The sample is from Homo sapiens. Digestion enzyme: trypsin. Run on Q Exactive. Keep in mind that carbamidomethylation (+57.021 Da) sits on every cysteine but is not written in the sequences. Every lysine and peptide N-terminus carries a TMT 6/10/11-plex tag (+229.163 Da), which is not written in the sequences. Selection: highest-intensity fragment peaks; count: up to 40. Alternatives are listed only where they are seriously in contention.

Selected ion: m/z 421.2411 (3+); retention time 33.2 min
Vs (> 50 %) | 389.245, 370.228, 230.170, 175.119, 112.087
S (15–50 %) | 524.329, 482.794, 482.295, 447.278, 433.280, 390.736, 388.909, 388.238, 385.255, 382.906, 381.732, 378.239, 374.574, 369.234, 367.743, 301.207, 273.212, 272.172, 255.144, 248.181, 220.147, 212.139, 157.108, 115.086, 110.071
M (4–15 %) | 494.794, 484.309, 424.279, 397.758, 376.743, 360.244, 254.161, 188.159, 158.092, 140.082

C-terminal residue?
The residue is arginine (R).

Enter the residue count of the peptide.
It has 8 residues.

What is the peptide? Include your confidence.
AS[+79.9663]PRRLPR (99%)

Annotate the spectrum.
175.119 y1 | 272.172 y2 | 385.255 y3 | 397.758 y6²⁺ | 301.207 b1 | 157.108 y1-H2O | 158.092 y1-NH3 | 254.161 y2-H2O | 255.144 y2-NH3 | 524.329 y4-NH3 | 389.245 y6-NH3²⁺ | 370.228 b2-H3PO4 | 273.212 a1 | 112.087 Imm-R-NH3 | 230.170 tag ion